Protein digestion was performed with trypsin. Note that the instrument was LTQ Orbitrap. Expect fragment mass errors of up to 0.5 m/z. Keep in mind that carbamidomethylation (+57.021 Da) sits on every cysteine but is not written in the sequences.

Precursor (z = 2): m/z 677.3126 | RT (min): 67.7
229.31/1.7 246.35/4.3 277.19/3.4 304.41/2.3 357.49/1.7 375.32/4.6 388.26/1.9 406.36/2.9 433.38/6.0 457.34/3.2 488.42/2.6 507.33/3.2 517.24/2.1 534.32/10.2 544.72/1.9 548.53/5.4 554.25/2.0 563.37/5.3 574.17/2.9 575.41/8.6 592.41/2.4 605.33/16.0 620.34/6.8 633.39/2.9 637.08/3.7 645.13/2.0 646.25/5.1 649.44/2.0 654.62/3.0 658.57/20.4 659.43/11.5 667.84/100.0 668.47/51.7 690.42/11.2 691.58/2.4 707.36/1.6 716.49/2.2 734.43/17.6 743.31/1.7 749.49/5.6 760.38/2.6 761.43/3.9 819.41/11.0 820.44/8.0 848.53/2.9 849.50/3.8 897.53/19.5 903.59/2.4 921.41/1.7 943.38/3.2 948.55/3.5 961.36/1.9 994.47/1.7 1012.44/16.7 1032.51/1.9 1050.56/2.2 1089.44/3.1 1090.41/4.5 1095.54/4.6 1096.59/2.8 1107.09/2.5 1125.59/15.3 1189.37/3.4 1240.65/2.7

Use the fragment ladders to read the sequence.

Charge 2+ and m/z 677.3126 put the neutral mass of the precursor at 1352.611 Da.

y ions, from the C-terminus, starting at water plus a proton (19.018):
y(n) 433.38: +414.36 = a gap (residues unknown)
y(n) 534.32: +100.94 = T
y(n) 605.33: +71.01 = A
y(n) 734.43: +129.10 = E
y(n) 897.53: +163.10 = Y
y(n) 1012.44: +114.91 = D
y(n) 1125.59: +113.15 = L/I
y(n) 1240.65: +115.06 = D
From the final y ion to the full peptide (MH+): 112.97 = L/I

The b series is read from the N-terminus and starts from a proton (1.007):
b(n) 457.34: +456.33 = a gap (residues unknown)
b(n) 620.34: +163.00 = Y
b(n) 749.49: +129.15 = E
b(n) 820.44: +70.95 = A
b(n) 921.41: +100.97 = T
b(n) 1050.56: +129.15 = E
Delta (MH+ - H2O - last b): 285.05 = possibly E + R, or V + W

Together the steps give LDLDYEATE[285.05 Da], with each open stretch written as its mass. L = Leu or Ile.

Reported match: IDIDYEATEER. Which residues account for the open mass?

- ER: calculated 285.144, observed 285.05
Whole peptide: calculated 1352.610 Da, measured 1352.611.

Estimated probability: 99%
What each peak is:
y3: 433.38
y4: 534.32
y5: 605.33
y6: 734.43
y7: 897.53
y8: 1012.44
y9: 1125.59
y9++: 563.37
y10: 1240.65
b4: 457.34
b5: 620.34
b6: 749.49
b7: 820.44
b8: 921.41
b9: 1050.56
y4-NH3: 517.24
y6-H2O: 716.49
y8-H2O: 994.47
b8-H2O: 903.59
b9-H2O: 1032.51
a5: 592.41
parent-H2O++: 667.84